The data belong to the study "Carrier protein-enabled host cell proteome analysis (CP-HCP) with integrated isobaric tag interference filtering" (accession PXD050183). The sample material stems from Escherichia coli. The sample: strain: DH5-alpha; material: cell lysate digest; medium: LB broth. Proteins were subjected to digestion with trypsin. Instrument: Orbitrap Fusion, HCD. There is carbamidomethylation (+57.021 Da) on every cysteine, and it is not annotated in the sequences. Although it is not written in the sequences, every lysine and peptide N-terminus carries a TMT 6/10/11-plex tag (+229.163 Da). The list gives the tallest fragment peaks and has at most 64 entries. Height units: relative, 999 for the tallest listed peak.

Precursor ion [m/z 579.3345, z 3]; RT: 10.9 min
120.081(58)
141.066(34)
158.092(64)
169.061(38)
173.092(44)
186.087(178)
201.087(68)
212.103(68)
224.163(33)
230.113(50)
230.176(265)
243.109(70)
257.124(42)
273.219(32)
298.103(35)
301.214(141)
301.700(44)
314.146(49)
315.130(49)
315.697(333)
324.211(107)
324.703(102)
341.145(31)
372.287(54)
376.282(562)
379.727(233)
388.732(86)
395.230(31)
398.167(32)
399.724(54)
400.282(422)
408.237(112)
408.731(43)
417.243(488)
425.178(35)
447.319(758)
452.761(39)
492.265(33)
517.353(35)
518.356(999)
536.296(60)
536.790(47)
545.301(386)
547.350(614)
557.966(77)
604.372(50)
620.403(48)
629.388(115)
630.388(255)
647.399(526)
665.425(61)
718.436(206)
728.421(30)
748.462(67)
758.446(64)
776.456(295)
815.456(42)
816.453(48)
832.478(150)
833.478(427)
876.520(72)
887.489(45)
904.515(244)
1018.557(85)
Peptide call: AVFTQGANAEAAK
Estimated confidence: almost certain
Lower-ranked matches: none
Modified residues: only the fixed ones
Calculated monoisotopic mass: 1734.9670 Da
Precursor mass error: +8.4 ppm
Intensity explained: 70%
Bond coverage: 11 of 12
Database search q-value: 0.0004
Neutral mass: 1734.982 Da
Termini: one end was not made by the enzyme
Order not fixed by the main ion series: T4-Q5
Fragment ions: 120.081: Imm-F | 158.092: int. QG-CO | 173.092: int. AE-CO | 186.087: int. QG | 201.087: int. AE | 212.103: int. TQ-H2O | 224.163: y2++ | 230.113: int. TQ | 273.219: a1 | 301.214: b1 | 372.287: a2 | 376.282: y1 | 400.282: b2 | 408.237: y6-NH3++ | 447.319: y2 | 518.356: y3 | 536.296: y9-NH3++ | 547.350: b3 | 629.388: y4-H2O | 630.388: b4-H2O | 647.399: y4 | 718.436: y5 | 748.462: a5 | 758.446: b5-H2O | 776.456: b5 | 815.456: b6-H2O | 816.453: b6-NH3 | 832.478: y6 | 833.478: b6 | 876.520: a7 | 887.489: b7-NH3 | 904.515: b7 | 1018.557: b8